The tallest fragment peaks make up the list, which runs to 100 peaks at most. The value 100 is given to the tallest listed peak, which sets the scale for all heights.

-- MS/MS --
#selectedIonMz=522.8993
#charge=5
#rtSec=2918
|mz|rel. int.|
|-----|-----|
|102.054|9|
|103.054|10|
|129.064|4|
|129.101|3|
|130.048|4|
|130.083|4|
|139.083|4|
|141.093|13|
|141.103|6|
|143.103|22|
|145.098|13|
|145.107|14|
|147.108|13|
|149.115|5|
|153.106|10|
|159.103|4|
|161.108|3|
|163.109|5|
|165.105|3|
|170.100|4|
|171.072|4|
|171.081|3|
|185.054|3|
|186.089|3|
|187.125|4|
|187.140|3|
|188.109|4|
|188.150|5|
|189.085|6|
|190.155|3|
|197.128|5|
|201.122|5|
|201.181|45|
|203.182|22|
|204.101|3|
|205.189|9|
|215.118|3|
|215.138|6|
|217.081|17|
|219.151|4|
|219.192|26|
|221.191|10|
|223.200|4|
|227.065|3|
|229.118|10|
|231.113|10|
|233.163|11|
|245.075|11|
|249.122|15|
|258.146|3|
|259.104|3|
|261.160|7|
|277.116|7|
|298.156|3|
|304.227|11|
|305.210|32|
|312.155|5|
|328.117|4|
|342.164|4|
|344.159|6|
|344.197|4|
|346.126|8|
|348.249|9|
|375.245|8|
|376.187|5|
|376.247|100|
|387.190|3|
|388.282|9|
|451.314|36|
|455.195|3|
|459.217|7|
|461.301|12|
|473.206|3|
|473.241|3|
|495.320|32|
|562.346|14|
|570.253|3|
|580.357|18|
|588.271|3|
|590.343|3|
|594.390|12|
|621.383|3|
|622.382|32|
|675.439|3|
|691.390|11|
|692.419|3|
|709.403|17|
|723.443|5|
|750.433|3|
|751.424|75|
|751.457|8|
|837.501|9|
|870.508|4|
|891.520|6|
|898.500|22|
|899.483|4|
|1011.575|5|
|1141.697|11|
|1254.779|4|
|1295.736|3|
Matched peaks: {"451.31": "y1", "580.36": "y2", "709.40": "y3", "1141.70": "y4", "1254.78": "y5", "692.42": "y6++", "376.25": "b1", "622.38": "b3", "751.42": "b4", "898.50": "b5", "1011.58": "b6", "562.35": "y2-H2O", "691.39": "y3-H2O", "348.25": "a1", "495.32": "a2", "594.39": "a3", "376.19": "int(FVE)", "102.05": "immonium E", "305.21": "cleaved tag"}
Suggested sequence: (itraq8)-AFVEFLTDEIK(itraq8)EEK(itraq8) (firm)
Modified residues: an iTRAQ 8-plex tag on the N-terminus, an iTRAQ 8-plex tag on K11 and an iTRAQ 8-plex tag on K14; Formula: C99[13C]21H192N25[15N]3O35; Mass error: -4.6 ppm; Backbone bonds with an ion: 11 of 13; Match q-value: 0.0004; Protein: Complement component 1 Q subcomponent-binding protein, mitochondrial (C1qbp, O35658); Position in protein: 78-91; Taxon: Mus musculus; Precursor neutral mass: 2609.460 Da

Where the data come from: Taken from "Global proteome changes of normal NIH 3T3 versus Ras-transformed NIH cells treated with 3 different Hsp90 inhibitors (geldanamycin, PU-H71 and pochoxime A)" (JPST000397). The specimen is from Mus musculus. Sample details: material: cultured fibroblast cells; time: 24 h treatment; medium: DMEM with 10% fetal bovine serum; mixed in run: normal NIH-3T3 and Ras-transformed NIH-3T3 cells treated with vehicle (DMSO), geldanamycin, PU-H71 or pochoxime A. The digestion used trypsin. MS used: TripleTOF 5600.